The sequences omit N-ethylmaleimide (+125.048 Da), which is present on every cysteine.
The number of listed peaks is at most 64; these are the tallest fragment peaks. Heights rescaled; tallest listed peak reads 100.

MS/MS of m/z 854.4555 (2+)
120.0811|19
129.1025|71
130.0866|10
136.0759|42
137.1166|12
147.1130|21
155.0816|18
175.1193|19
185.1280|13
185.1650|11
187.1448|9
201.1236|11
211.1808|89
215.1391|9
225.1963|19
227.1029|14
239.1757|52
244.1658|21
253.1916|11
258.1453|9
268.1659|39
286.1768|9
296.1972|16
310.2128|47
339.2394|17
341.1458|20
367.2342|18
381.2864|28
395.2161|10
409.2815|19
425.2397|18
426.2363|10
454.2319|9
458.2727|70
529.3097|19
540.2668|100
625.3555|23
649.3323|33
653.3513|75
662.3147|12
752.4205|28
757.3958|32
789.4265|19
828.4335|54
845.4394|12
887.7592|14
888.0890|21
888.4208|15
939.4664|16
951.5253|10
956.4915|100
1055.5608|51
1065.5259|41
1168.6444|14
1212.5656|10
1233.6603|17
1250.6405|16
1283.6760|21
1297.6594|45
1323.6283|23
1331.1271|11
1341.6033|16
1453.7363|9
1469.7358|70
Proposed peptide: [Delta:H(2)C(2)]-VIGEDLVQANNAPSVR
How sure: 0.80
Next best: none
Matched peaks: b5 (540.2668) | y9 (956.4915) | a2 (211.1808) | b6 (653.3513) | y4 (458.2727) | y14 (1469.7358) | y8 (828.4335) | b2 (239.1757) | y10 (1055.5608) | y7 (757.3958) | b7 (752.4205) | a6 (625.3555) | y12 (1283.6760) | y1 (175.1193) | y5 (529.3097) | b4 (425.2397) | b12 (1250.6405) | y9-NH3 (939.4664) | b3 (296.1972) | y11 (1168.6444)

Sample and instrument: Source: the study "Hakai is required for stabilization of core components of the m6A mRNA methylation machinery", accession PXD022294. Organism: Drosophila melanogaster. Experimental condition: strain: S2R+; material: cells; silac mix: Hakai knockdown (heavy) vs lacZ control knockdown (light), forward. enzyme=trypsin. Instrument and fragmentation method: Q Exactive Plus, HCD.